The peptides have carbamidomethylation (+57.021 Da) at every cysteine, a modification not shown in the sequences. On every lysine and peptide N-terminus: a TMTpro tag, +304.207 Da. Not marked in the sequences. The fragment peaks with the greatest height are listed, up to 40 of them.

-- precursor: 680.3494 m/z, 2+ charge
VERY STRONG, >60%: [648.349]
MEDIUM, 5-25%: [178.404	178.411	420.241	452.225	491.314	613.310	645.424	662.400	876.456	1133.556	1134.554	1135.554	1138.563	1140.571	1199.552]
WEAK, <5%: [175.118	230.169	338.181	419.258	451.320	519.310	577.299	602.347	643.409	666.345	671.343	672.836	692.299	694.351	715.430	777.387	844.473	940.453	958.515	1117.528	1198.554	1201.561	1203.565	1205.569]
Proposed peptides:
1) DVM(+15.99)LENYR 90%
Modifications: oxidation on M3
Elemental formula: C52[13C]7H95N13[15N]2O19S
Calculated monoisotopic mass: 1358.6825 Da
Share of listed intensity explained: 51%
Backbone bonds with an ion: 6 of 7
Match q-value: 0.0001
Neutral mass: 1358.684 Da
Residues the ladder does not order: L4-E5
Annotation:
y1	175.118
y2	338.181
b1	420.241
y3	452.225
a2	491.314
b2	519.310
b3-CH4SO	602.347
p-CH4SO++	648.349
b3	666.345
p-H2O++	671.343
y5	694.351
b4-CH4SO	715.430
y6-CH4SO	777.387
b5-CH4SO	844.473
y7-CH4SO	876.456
y7	940.453
b6-CH4SO	958.515

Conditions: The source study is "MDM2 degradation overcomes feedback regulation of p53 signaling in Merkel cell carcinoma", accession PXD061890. The sample under study is from Homo sapiens. Protein cleavage by trypsin. Spectra from Orbitrap Fusion Lumos, fragmentation method HCD.